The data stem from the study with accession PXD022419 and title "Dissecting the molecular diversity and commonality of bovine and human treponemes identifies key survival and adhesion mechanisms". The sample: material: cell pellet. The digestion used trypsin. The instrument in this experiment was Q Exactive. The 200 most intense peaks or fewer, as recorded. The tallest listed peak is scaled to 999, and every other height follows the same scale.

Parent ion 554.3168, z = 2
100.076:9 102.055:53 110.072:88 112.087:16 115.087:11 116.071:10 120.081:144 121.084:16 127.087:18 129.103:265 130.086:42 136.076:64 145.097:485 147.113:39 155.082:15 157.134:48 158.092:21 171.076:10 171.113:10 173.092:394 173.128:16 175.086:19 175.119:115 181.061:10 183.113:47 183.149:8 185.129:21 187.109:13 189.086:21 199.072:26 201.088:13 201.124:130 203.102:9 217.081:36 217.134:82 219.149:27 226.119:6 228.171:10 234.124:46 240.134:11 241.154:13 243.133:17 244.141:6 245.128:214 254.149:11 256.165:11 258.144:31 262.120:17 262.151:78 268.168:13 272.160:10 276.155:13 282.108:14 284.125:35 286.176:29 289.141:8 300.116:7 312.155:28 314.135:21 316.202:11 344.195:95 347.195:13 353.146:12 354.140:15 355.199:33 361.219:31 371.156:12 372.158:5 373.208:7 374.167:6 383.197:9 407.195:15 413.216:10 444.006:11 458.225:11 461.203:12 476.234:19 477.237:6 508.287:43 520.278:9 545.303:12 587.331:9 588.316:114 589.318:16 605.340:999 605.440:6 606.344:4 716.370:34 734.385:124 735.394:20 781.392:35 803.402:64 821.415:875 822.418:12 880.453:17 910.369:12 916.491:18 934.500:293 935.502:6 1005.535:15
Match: VKVGGFLMEK
Chance of being right: 90%
Other possibilities: nothing close
Precursor mass error: +2.9 ppm | Cleavages seen: 6 of 9 | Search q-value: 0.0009 | Protein: Phosphoglycerate kinase (pgk, A0A0B7GTT2) | Position in protein: 187-196 | Observed mass: 1106.619 Da
Peak labels: y1 at 147.113 | y2 at 276.155 | y3 at 407.195 | y4 at 520.278 | y7 at 781.392 | y8 at 880.453 | b2 at 228.171 | y1-H2O at 129.103 | y1-NH3 at 130.086 | y2-H2O at 258.144 | immonium E at 102.055 | immonium F at 120.081 | immonium F M+1 at 121.084
Probable second peptide in the scan: TAISEPFVSR, 2+, precursor 553.80. Ions: b2 at 173.092 | y1 at 175.119 | y2 at 262.151 | b3 at 286.176 | y3 at 361.219 | b4 at 373.208 | y4 at 508.287 | y5 at 605.340 | y6 at 734.385 | y7 at 821.415 | y8 at 934.500 | y9 at 1005.535